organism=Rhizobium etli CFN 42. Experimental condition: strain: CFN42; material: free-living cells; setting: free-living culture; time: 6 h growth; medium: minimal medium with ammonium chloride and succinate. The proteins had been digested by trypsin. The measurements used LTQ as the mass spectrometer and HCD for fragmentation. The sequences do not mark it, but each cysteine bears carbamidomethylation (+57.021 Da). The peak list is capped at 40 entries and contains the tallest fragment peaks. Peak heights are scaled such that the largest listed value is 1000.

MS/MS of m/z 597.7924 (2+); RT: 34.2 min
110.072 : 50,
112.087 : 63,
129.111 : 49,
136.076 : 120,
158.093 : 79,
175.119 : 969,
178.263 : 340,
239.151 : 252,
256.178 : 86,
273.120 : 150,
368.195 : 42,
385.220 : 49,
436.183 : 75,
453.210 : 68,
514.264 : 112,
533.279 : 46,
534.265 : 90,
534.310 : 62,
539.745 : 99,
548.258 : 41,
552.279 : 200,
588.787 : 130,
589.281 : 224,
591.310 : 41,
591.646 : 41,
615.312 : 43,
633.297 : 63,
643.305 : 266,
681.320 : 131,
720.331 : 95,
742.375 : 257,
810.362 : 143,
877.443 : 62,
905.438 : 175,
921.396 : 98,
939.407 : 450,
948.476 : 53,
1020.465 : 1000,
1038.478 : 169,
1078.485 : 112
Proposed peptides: {"VREEEVYDR": 0.99}
Modifications: none
Elemental formula: C50H79N15O19
Calculated monoisotopic mass: 1193.5677 Da
Share of listed intensity explained: 85%
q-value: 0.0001
Organism: Rhizobium etli
Fragment annotation:
110.072 : 50 (?),
112.087 : 63 (Imm-R-17),
129.111 : 49 (?),
136.076 : 120 (Imm-Y),
158.093 : 79 (y1-17),
175.119 : 969 (y1),
178.263 : 340 (?),
239.151 : 252 (b2-17),
256.178 : 86 (b2),
273.120 : 150 (y2-17),
368.195 : 42 (b3-17),
385.220 : 49 (b3),
436.183 : 75 (y3-17),
453.210 : 68 (y3),
514.264 : 112 (b4),
533.279 : 46 (?),
534.265 : 90 (y4-18),
534.310 : 62 (?),
539.745 : 99 (y8-17^2+),
548.258 : 41 (y8^2+),
552.279 : 200 (y4),
588.787 : 130 (prec-18^2+),
589.281 : 224 (prec-17^2+),
591.310 : 41 (?),
591.646 : 41 (?),
615.312 : 43 (a5),
633.297 : 63 (?),
643.305 : 266 (b5),
681.320 : 131 (y5),
720.331 : 95 (?),
742.375 : 257 (b6),
810.362 : 143 (y6),
877.443 : 62 (a7),
905.438 : 175 (b7),
921.396 : 98 (y7-18),
939.407 : 450 (y7),
948.476 : 53 (?),
1020.465 : 1000 (b8),
1038.478 : 169 (?),
1078.485 : 112 (y8-17)